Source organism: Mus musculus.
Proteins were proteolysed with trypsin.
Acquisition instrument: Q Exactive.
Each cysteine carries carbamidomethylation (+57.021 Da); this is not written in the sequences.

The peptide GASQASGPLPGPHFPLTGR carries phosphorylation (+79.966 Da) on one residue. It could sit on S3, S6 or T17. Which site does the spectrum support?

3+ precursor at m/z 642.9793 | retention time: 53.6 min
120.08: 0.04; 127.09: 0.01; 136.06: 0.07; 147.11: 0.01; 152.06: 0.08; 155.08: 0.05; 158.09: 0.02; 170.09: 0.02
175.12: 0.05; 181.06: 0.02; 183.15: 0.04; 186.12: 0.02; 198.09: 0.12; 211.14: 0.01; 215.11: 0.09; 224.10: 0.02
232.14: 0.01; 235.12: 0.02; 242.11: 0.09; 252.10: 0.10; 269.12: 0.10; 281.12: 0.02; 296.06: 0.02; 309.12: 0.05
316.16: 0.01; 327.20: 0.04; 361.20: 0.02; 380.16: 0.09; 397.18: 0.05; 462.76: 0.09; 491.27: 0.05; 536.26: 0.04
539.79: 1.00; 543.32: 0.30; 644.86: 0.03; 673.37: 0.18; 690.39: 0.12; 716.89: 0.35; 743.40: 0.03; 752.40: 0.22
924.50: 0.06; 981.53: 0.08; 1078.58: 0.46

The modification is placed on S3, which gives GAS(+79.97)QASGPLPGPHFPLTGR. S3 accounts for b3 at 296.06, y14 2+ at 716.89 and y15 2+ at 752.40, which S6 cannot do. Modification at S3 explains y10 2+ at 539.79, y14 2+ at 716.89 and y10 at 1078.58; modification at T17 does not.

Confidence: confident, 99%
Identified fragments: immonium F (120.08), int. GP-CO (127.09), int. GP (155.08), y1-NH3 (158.09), y1 (175.12), int. PL-CO (183.15), b3-H3PO4 (198.09), int. PL (211.14), y2-NH3 (215.11), int. SGP-H2O (224.10), y2 (232.14), int. PH (235.12), int. SGP (242.11), b3 (296.06), y3-NH3 (316.16), b5-H3PO4 (397.18), y8 2+ (462.76), y9 2+ (491.27), int. PGPHF (536.26), y10 2+ (539.79), y5 (543.32), y12 2+ (644.86), y13 2+ (673.37), y6 (690.39), y14 2+ (716.89), y15-H2O 2+ (743.40), y15 2+ (752.40), y8 (924.50), y9 (981.53), y10 (1078.58)